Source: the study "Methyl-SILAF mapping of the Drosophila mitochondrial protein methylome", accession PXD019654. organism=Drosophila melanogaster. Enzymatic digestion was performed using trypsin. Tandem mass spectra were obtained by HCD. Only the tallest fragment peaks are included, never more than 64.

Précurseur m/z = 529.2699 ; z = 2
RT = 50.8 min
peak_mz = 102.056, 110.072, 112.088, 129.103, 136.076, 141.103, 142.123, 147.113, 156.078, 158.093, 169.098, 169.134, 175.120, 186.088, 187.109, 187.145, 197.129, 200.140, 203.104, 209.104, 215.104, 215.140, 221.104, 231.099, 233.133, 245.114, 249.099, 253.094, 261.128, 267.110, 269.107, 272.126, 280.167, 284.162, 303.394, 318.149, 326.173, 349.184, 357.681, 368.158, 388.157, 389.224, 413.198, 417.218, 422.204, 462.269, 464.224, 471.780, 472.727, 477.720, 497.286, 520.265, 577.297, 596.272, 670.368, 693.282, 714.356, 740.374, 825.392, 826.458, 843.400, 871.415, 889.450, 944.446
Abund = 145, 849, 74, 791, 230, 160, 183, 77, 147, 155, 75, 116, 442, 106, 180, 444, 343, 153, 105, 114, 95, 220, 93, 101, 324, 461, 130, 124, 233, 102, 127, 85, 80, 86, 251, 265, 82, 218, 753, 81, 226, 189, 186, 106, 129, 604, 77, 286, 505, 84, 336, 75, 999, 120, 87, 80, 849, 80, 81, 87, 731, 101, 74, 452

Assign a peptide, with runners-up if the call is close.
ITEHDLSSR
Confidence: firm, 99%

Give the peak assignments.
175.120 y1, 349.184 y3, 462.269 y4, 577.297 y5, 714.356 y6, 357.681 y6^2, 843.400 y7, 422.204 y7^2, 944.446 y8, 472.727 y8^2, 215.140 b2, 596.272 b5, 158.093 y1-17, 825.392 y7-18, 413.198 y7-18^2, 197.129 b2-18, 326.173 b3-18, 187.145 a2, 520.265 precursor-18^2, 203.104 int TE-28, 231.099 int TE, 249.099 int EH-18, 253.094 int HD, 267.110 int EH, 368.158 int TEH, 102.056 E immonium, 110.072 H immonium, 112.088 R-17 immonium

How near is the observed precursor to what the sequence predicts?
The calculated m/z equals 529.2673; accordingly, the error equals +5.0 ppm.

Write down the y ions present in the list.
y1, y3, y4, y5, y6, y7 and y8.

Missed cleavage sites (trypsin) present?
None present.

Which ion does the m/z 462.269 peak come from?
m/z 462.269 is y4: the last 4 residues (LSSR), charge 1+.